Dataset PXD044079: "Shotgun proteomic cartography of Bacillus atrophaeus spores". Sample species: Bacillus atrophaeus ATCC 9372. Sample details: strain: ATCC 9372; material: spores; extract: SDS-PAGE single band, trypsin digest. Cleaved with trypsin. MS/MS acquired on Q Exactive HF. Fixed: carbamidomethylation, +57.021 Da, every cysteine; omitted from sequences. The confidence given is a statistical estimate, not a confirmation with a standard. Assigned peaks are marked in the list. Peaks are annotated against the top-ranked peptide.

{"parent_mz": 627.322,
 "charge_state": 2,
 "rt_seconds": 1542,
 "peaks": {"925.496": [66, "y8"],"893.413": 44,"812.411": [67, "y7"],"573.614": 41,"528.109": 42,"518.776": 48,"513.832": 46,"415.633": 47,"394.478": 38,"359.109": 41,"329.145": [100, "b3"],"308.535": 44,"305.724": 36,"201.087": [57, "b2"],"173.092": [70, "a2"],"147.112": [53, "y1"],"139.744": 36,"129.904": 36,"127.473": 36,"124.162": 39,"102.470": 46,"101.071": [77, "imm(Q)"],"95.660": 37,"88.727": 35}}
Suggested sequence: AEQLSAKDTYK [probable]
Modified residues: none
Chemical formula: C54H88N14O20
Theoretical neutral mass: 1252.6299 Da
Explained intensity: 41%
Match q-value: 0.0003
Protein: Flavin reductase like domain-containing protein (BATR1942_15930, A0ABM5M1U6)
Location: 6-16
Species: Bacillus atrophaeus
Measured neutral mass: 1252.629 Da
Residues the ladder does not order: A1-E2, S5-Y10